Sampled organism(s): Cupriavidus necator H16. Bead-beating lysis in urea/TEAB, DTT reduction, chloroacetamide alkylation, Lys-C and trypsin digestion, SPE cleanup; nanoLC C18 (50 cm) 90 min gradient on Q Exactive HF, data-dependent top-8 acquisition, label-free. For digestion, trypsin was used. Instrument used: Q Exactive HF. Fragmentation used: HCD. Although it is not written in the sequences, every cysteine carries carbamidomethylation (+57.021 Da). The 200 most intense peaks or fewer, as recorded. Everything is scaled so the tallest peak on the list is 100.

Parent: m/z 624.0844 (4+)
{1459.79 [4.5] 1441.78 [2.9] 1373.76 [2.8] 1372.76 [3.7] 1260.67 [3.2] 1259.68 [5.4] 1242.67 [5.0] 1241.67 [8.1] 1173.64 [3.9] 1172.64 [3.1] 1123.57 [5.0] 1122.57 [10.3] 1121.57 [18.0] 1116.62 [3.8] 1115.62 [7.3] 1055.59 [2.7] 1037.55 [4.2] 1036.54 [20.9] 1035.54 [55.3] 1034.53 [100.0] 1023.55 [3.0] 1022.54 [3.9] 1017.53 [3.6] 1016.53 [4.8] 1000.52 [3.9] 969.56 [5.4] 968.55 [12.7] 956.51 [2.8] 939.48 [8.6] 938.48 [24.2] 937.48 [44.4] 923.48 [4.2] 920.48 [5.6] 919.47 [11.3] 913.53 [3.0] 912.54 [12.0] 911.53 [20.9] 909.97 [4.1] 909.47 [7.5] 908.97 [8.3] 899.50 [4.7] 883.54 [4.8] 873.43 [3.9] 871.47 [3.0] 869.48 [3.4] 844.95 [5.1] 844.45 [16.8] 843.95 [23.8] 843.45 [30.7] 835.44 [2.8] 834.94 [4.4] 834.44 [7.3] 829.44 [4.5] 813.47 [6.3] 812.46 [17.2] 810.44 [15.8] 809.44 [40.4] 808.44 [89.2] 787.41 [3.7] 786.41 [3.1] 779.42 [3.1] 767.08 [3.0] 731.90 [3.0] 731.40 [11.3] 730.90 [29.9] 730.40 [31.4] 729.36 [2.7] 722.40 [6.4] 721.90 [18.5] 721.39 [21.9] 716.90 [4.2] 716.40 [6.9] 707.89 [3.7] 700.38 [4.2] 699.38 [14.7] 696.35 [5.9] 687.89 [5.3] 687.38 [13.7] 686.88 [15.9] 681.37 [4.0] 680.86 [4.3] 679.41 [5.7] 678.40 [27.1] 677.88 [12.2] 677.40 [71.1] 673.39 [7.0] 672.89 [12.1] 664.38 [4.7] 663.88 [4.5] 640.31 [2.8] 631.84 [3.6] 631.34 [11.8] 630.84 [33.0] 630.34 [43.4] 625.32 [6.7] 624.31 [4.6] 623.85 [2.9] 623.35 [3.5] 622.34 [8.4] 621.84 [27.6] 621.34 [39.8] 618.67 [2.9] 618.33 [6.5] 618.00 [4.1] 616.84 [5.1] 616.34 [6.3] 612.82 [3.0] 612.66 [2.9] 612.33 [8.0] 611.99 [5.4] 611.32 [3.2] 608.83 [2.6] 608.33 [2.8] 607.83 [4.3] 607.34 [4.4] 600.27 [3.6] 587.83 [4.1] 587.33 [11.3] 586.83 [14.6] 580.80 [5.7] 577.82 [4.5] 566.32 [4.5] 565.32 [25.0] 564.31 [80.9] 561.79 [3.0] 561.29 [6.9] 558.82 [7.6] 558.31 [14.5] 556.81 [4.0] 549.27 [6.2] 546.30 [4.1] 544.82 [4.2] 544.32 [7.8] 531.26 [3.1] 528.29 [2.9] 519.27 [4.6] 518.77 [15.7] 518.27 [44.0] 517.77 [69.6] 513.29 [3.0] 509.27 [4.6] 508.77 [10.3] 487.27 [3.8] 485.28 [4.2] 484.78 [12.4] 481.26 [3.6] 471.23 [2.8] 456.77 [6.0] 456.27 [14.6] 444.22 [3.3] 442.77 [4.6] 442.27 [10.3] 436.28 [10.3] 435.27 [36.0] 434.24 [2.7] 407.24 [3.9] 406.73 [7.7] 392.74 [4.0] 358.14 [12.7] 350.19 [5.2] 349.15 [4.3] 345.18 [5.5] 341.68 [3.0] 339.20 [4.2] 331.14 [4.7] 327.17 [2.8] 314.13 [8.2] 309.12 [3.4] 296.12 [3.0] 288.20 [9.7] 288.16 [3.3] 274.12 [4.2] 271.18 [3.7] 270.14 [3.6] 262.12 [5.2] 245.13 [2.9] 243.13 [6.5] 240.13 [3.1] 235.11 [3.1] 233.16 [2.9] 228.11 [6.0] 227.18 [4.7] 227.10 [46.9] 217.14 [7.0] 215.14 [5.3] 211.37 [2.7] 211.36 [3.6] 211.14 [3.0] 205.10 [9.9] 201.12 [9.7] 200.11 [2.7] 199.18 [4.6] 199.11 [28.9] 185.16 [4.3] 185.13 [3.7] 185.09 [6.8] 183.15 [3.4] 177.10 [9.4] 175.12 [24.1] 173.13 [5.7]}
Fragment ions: y8 (1034.53) | y6 (808.44) | y4 (564.31) | y5 (677.40) | y8^2 (517.77) | y8 M+1 (1035.54) | int(PE) (227.10) | y7 (937.48) | y8^2 M+1 (518.27) | b12^2 (630.34) | y6 M+1 (809.44) | b12-H2O^2 (621.34) | y3 (435.27) | b12^2 M+1 (630.84) | b14^2 (730.40) | b16^2 (843.45) | b14^2 M+1 (730.90) | int(PE-CO) (199.11) | b12-H2O^2 M+1 (621.84) | y5 M+1 (678.40) | y4 M+1 (565.32) | y7 M+1 (938.48) | y1 (175.12) | b16^2 M+1 (843.95) | b14-H2O^2 (721.39) | y8 M+2 (1036.54) | b8 (911.53) | b14-H2O^2 M+1 (721.90) | y9 (1121.57) | b7 (812.46) | b16^2 M+2 (844.45) | b13^2 (686.88) | y6 M+2 (810.44) | y8^2 M+2 (518.77) | b6 (699.38) | b8^2 (456.27) | b11^2 (586.83) | b10^2 (558.31) | b13^2 M+1 (687.38) | int(PEM) (358.14) | b9 (968.55) | b9^2 (484.78) | b13-H2O^2 (677.88) | b8 M+1 (912.54) | b12^2 M+2 (631.34) | b11^2 M+1 (587.33) | y7-H2O (919.47) | b14^2 M+2 (731.40) | y9 M+1 (1122.57) | y3 M+1 (436.28) | y8-H2O^2 (508.77) | int(GF) (205.10) | y2 (288.20) | int(SL) (201.12) | int(GF-CO) (177.10) | y7 M+2 (939.48) | b12-H2O^2 M+2 (622.34) | b17^2 (908.97) | int(SPE) (314.13) | b12-H2O (1241.67) | b7^2 (406.73) | b10^2 M+1 (558.82) | b17^2 M+1 (909.47) | b10 (1115.62) | b16-H2O^2 (834.44) | int(ML-CO) (217.14) | y9^2 (561.29) | int(SP) (185.09) | int(LE) (243.13) | b14-H2O^2 M+2 (722.40) | b7 M+1 (813.47) | b8^2 M+1 (456.77) | int(PE) M+1 (228.11) | y5 M+2 (679.41) | int(SL-CO) (173.13) | y7-H2O M+1 (920.48) | int(GSLS) (345.18) | b9 M+1 (969.56) | b12 (1259.68) | int(LE-CO) (215.14) | b13^2 M+2 (687.89) | int(GFG) (262.12) | b6^2 (350.19) | b16^2 M+3 (844.95) | y9 M+2 (1123.57) | b12-H2O M+1 (1242.67) | y8-H2O (1016.53) | a8 (883.54) | y8-H2O^2 M+1 (509.27) | y8^2 M+3 (519.27) | b11-H2O^2 (577.82) | y4 M+2 (566.32) | b14 (1459.79) | b16-H2O^2 M+1 (834.94) | int(GFGS) (349.15) | y5^2 (339.20) | b6 M+1 (700.38) | b9^2 M+1 (485.28) | b11^2 M+2 (587.83) | b17^2 M+2 (909.97) | y4-H2O (546.30) | b7^2 M+1 (407.24) | b11 M+1 (1173.64) | b10 M+1 (1116.62) | b14^3 (487.27) | y2-NH3 (271.18) | b13 (1372.76) | int(PEMLE) (600.27) | y8-H2O M+1 (1017.53) | int(SLS-H2O) (270.14) | b12^2 M+3 (631.84) | int(SLS) (288.16) | b11 (1172.64) | int(SPE-H2O) (296.12) | b14^2 M+3 (731.90) | y9^2 M+1 (561.79) | b8 M+2 (913.53) | b6-NH3^2 (341.68) | int(ML) (245.13) | b14-H2O (1441.78) | int(PEML) (471.23) | b13 M+1 (1373.76) | b18-H2O^2 (956.51) | b16-H2O^2 M+2 (835.44) | int(PE-CO) M+1 (200.11)
Top hit: KLRGEDLVGFGSLSPEMLEFLR
Estimated probability: 0.99
Mods: none
Theoretical neutral mass: 2492.3097 Da
Intensity explained: 85%
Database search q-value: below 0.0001
Order not shown by the fragments: K1-D6